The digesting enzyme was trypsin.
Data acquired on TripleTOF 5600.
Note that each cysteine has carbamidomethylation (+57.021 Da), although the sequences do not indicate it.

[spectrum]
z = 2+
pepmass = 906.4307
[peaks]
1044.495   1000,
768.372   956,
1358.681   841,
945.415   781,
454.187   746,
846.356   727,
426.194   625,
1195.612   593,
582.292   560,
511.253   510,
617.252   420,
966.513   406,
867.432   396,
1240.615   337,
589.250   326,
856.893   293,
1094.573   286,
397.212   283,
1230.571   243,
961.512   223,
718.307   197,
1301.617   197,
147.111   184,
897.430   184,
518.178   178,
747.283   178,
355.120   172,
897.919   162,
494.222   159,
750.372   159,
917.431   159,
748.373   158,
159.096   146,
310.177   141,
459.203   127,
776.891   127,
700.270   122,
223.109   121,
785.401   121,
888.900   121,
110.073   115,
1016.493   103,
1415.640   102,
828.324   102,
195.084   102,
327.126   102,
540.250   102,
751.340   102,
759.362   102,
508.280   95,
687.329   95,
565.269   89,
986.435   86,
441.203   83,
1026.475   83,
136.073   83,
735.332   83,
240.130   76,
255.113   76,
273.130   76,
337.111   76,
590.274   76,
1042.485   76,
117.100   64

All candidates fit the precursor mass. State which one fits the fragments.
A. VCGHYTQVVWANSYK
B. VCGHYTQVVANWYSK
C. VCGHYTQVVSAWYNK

The peptide is VCGHYTQVVWANSYK (A). In terms of matched b and y ions, the counts are 23 for A, 18 for B and 16 for C.

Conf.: secure
Peaks accounted for: 110.073 is H immonium; 147.111 is y1; 310.177 is y2; 355.120 is internal CGH; 397.212 is y3; 426.194 is a4; 454.187 is b4; 459.203 is internal GHYT; 494.222 is y4-NH3; 511.253 is y4; 565.269 is y5-NH3; 582.292 is y5; 617.252 is b5; 718.307 is b6; 748.373 is y12²⁺; 750.372 is y6-H2O; 751.340 is y6-NH3; 768.372 is y6; 776.891 is y13²⁺; 846.356 is b7; 856.893 is y14²⁺; 867.432 is y7; 897.430 is precursor-H2O²⁺; 897.919 is precursor-NH3²⁺; 917.431 is a8; 945.415 is b8; 966.513 is y8; 1026.475 is b9-H2O; 1044.495 is b9; 1094.573 is y9; 1195.612 is y10; 1230.571 is b10; 1301.617 is b11; 1358.681 is y11; 1415.640 is b12